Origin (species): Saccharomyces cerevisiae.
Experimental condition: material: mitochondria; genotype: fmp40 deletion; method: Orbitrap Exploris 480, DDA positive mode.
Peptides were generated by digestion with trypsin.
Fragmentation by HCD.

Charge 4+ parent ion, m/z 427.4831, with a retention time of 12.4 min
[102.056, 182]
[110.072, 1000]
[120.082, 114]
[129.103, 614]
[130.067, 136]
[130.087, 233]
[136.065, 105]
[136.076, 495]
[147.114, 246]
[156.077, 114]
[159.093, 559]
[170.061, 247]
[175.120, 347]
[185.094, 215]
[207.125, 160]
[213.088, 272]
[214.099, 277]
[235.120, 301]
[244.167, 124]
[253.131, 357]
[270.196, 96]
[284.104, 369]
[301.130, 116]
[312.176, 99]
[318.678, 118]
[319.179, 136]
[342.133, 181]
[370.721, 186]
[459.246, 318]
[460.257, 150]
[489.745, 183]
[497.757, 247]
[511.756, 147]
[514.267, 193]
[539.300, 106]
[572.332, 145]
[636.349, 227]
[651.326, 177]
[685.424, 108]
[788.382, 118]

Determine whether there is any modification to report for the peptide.
No, nothing to report.

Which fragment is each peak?
175.120  y1 +R
312.176  y2 +H
459.246  y3 +F
572.332  y4 +I
685.424  y5 +L
270.196  b2 +LR
514.267  b4 +ED
651.326  b5 +H
788.382  b6 +H
511.756  b8 2+ +PH
102.056  imm E
110.072  imm H
120.082  imm F

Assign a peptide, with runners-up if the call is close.
LREDHHPHLIFHR [99%]